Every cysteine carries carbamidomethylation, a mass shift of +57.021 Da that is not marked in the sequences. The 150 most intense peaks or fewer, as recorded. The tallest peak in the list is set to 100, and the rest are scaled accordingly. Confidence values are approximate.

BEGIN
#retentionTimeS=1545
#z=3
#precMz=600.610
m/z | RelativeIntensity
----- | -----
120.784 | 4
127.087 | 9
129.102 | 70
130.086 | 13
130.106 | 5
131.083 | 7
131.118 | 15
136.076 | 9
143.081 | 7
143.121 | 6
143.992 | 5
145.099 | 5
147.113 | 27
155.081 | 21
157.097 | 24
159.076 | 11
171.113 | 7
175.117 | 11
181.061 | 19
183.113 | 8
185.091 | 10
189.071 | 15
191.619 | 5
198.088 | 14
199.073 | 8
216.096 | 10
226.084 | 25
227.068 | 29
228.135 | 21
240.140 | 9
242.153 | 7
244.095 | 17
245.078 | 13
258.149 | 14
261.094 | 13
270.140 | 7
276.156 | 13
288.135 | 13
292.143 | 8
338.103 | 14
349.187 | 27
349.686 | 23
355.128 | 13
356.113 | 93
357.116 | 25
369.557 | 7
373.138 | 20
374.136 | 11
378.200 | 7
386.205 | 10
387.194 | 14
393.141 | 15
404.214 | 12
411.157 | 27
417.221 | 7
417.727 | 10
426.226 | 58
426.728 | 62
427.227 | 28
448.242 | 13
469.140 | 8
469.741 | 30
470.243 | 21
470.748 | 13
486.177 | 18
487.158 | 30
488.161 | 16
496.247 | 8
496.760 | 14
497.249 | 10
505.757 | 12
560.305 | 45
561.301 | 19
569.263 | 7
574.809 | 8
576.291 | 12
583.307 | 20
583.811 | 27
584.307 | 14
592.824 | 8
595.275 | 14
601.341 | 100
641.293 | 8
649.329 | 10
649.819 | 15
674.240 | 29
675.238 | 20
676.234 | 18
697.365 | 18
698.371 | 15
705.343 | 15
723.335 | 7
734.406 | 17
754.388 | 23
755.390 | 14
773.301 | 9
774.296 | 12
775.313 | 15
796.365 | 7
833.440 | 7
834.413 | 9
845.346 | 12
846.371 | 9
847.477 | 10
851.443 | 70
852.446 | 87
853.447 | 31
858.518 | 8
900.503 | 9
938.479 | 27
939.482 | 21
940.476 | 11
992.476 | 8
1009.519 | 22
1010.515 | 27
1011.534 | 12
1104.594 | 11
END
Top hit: QDEMMGVASPGHGVQEK
P(correct): 99%
Mods: none
Chemical formula: C73H118N22O27S2
Calculated monoisotopic mass: 1798.7978 Da
Backbone bonds with an ion: 12 of 16
Neutral mass: 1798.808 Da
Ions assigned: 356.113 b3-NH3, 129.102 y1-H2O, 851.443 y8, 426.728 y8(2+) isotope, 426.226 y8(2+), 560.305 y5, 487.158 b4-NH3, 469.741 y9(2+), 227.068 b2-NH3, 674.240 b6-H2O, 427.227 y8(2+) 2nd isotope, 938.479 y9, 147.113 y1, 349.187 y6(2+), 583.811 y12(2+) isotope, 1010.515 y10 isotope, 357.116 b3-NH3 isotope, 226.084 b2-H2O, 157.097 internal GV, 349.686 y6(2+) isotope, 754.388 y7, 1009.519 y10, 470.243 y9(2+) isotope, 228.135 internal VQ, 155.081 internal PG, 939.482 y9 isotope, 373.138 b3, 583.307 y12(2+), 675.238 b6-H2O isotope, 486.177 b4-H2O, 697.365 y6, 244.095 b2, 488.161 b4-NH3 isotope, 189.071 internal MG, 705.343 y14-H2O(2+), 698.371 y6 isotope, 755.390 y7 isotope, 258.149 y2-H2O, 387.194 y3-NH3, 276.156 y2, 261.094 internal EM, 130.086 y1-NH3, 355.128 b3-H2O, 245.078 internal DE, 470.748 y9(2+) 2nd isotope, 774.296 b7-NH3, 576.291 internal PGHGVQ, 404.214 y3, 159.076 internal AS, 216.096 a2, 386.205 y3-H2O, 127.087 internal PG-CO, 773.301 b7-H2O, 834.413 y8-NH3, 496.247 y10-H2O(2+), 292.143 internal PGH, 992.476 y10-NH3, 171.113 internal VA, 833.440 y8-H2O, 131.083 internal AS-CO, 417.221 y8-H2O(2+), 130.106 y1-H2O isotope

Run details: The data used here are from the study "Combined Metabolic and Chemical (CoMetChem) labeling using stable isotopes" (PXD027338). The biological source of the sample is Mus musculus. Sample conditions: strain: RAW 264.7; material: histones from macrophage cell nuclei; extract: acid extraction, chemical acetylation with 13C4,D6-acetic anhydride, tryptic digest; method: nano-LC-MS/MS, Orbitrap, DDA with inclusion list. Proteolytic enzyme: trypsin. How were the ions fragmented? By HCD.